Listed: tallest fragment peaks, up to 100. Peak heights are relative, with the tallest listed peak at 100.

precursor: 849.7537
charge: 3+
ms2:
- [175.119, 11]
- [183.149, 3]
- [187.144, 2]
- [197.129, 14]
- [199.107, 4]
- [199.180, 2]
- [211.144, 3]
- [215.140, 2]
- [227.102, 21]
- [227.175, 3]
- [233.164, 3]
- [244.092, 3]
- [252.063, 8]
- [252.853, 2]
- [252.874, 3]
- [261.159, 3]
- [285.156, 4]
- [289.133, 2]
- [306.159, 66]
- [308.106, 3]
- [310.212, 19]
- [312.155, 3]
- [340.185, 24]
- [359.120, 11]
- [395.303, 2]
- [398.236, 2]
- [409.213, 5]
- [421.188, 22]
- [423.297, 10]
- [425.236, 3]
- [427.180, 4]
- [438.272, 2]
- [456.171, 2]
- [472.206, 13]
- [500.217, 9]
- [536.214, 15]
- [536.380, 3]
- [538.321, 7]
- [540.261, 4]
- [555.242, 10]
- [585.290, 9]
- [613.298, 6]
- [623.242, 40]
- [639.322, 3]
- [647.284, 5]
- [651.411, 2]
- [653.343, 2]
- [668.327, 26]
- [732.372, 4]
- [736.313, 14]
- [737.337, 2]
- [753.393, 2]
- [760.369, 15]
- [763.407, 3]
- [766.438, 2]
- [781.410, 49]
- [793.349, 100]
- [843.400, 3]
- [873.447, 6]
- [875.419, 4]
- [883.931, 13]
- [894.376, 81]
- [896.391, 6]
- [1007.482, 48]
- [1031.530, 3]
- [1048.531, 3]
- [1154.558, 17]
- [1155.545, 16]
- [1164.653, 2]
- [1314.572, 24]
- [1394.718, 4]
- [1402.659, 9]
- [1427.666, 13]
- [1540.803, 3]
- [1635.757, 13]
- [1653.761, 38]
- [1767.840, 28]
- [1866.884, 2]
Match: GADDPVLLLPELC(+57.02)FLTGLSDDMR [99%]
Mods: carbamidomethylation on C13 | Chemical formula: C111H179N27O37S2 | Precursor mass error: -0.2 ppm | Cleavages seen: 17 of 22 | Observed mass: 2546.239 Da
Assignments: 175.119 is y1; 183.149 is int LP-CO; 187.144 is int LT-CO; 197.129 is int PV; 199.107 is int PE-CO; 199.180 is int LL-CO; 211.144 is int LP; 215.140 is int LT; 227.102 is int PE; 227.175 is int LL; 233.164 is int FL-CO; 244.092 is b3; 261.159 is int FL; 289.133 is y2-NH3; 306.159 is y2; 308.106 is int C(+57.02)F; 310.212 is int PVL; 312.155 is int DPV; 340.185 is int LPE; 359.120 is b4; 421.188 is y3; 423.297 is int PVLL; 427.180 is int DDPV; 456.171 is b5; 500.217 is int PELC(+57.02); 536.214 is y4; 536.380 is int PVLLL; 555.242 is b6; 623.242 is y5; 647.284 is int PELC(+57.02)F; 668.327 is b7; 760.369 is int PELC(+57.02)FL; 763.407 is b8-H2O; 781.410 is b8; 793.349 is y7; 875.419 is y15-NH3^2; 883.931 is y15^2; 1007.482 is y9; 1154.558 is y10; 1314.572 is y11; 1427.666 is y12; 1635.757 is y14-H2O; 1653.761 is y14

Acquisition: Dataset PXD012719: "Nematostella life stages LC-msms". Organism(s): Nematostella vectensis. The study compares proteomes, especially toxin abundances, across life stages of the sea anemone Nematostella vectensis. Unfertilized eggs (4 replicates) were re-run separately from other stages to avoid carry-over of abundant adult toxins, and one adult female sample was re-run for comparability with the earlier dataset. Enzymatic digestion was performed using trypsin. Measurements were performed with Q Exactive as the instrument. Peaks come from MaxQuant's processed lists, in which most multiply charged fragments are given as 1+.